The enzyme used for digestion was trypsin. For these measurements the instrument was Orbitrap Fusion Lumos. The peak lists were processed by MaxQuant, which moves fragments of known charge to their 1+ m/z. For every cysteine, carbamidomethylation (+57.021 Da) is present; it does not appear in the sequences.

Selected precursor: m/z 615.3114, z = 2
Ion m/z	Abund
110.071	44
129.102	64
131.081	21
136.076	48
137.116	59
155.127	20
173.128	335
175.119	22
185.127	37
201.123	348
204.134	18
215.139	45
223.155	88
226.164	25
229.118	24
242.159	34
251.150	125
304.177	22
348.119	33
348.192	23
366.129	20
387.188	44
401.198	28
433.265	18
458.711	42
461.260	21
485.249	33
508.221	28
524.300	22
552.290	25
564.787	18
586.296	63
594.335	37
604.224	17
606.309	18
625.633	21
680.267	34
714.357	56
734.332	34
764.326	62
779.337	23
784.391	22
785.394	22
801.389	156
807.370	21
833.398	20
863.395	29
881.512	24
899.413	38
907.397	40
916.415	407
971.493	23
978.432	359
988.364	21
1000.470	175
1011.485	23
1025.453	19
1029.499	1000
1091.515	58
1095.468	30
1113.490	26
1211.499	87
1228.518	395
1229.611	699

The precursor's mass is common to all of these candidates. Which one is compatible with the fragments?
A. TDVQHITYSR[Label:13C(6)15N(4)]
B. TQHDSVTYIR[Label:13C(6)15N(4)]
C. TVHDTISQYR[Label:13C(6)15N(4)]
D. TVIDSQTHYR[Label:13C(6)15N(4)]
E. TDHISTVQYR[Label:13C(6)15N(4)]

Candidate D.

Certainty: very high
Fragment annotation: 110.071 imm H, 136.076 imm Y, 173.128 a2, 185.127 y1, 201.123 b2, 229.118 internal ID, 348.192 y2, 401.198 y6(2+), 458.711 y7(2+), 485.249 y3, 564.787 y9(2+), 586.296 y4, 606.309 precursor-H2O(2+), 714.357 y5, 801.389 y6, 916.415 y7, 1011.485 y8-H2O, 1029.499 y8, 1229.611 precursor